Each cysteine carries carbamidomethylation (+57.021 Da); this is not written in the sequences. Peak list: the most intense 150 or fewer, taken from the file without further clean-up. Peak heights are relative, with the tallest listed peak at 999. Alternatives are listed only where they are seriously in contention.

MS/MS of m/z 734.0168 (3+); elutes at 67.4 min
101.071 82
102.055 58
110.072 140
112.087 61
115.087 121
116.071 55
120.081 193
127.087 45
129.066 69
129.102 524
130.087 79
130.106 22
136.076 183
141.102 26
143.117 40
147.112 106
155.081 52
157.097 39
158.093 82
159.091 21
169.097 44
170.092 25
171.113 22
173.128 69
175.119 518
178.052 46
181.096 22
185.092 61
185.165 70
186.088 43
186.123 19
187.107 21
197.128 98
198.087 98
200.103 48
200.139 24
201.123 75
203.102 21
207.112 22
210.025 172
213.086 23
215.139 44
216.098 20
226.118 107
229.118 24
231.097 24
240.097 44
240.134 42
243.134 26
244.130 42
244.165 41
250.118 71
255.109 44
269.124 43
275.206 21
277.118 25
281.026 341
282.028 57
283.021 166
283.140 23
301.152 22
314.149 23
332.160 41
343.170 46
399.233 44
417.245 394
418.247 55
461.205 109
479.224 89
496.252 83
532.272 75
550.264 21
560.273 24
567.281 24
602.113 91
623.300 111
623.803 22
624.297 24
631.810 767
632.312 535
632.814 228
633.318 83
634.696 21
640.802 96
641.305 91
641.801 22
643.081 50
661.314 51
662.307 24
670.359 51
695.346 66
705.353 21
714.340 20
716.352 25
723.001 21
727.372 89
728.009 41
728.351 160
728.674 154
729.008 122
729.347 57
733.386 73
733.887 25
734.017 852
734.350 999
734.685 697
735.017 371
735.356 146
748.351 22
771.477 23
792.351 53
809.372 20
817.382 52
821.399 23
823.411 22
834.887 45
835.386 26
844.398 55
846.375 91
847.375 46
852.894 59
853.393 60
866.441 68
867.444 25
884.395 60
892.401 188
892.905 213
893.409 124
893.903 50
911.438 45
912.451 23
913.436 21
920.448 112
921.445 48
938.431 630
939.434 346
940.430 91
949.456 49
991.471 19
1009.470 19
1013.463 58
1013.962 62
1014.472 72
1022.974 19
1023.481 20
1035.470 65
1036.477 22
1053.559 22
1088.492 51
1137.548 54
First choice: [Gln->pyro-Glu]-QLRDAQQDARDKMEDIER
Posterior probability: 99%
Modifications: cyclisation to pyroglutamate on the N-terminus | Calculated mass: 2199.0338 Da | Backbone bonds with an ion: 13 of 17 | Protein: Structural maintenance of chromosomes protein 3 (SMC3, Q9UQE7) | Taxon: Homo sapiens | Neutral mass: 2199.029 Da | Order not fixed by the main ion series: Q1-D4, I16-E17
Explained peaks:
Q immonium	101.071
E immonium	102.055
R-NH3 immonium	112.087
y1-NH3+	158.093
y1+	175.119
a2+	197.128
internal AQ	200.103
internal DI-CO	201.123
b2-H2O+	207.112
internal IE-CO	215.139
internal DI	229.118
internal IE	243.134
internal DK	244.130
internal RDA	343.170
y3-H2O+	399.233
y3+	417.245
y3+ 13C	418.247
b8-NH3++	461.205
b4-NH3+	479.224
b4+	496.252
y4+	532.272
b5-NH3+	550.264
b5+	567.281
y10-NH3++	623.300
y10-NH3++ 13C	623.803
y10++	631.810
y10++ 13C	632.312
y10++ 13C2	632.814
y10++ 13C3	633.318
b11++	640.802
b11++ 13C	641.305
b11++ 13C2	641.801
y5+	661.314
b6+	695.346
prec-H2O+++	728.009
prec-NH3+++	728.351
prec+++	734.017
prec+++ 13C	734.350
prec+++ 13C2	734.685
prec+++ 13C3	735.017
y6+	792.351
y13++	817.382
b7+	823.411
b14++	834.887
b14++ 13C	835.386
y14-NH3++	844.398
y14++	852.894
y14++ 13C	853.393
b15++	892.401
b15++ 13C	892.905
b15++ 13C2	893.409
b15++ 13C3	893.903
y7+	920.448
y7+ 13C	921.445
b8+	938.431
b8+ 13C	939.434
b8+ 13C2	940.430
b9-H2O+	991.471
b9+	1009.470
b17++	1013.463
b17++ 13C	1013.962
b17++ 13C2	1014.472
y8+	1035.470
y8+ 13C	1036.477

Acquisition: The sample was sourced from Homo sapiens. The sample: material: peripheral blood mononuclear cells; treatment: untreated control; extract: nuclear proteins; method: Q Exactive LC-MS/MS. Enzyme: trypsin. MS/MS fragmentation: HCD.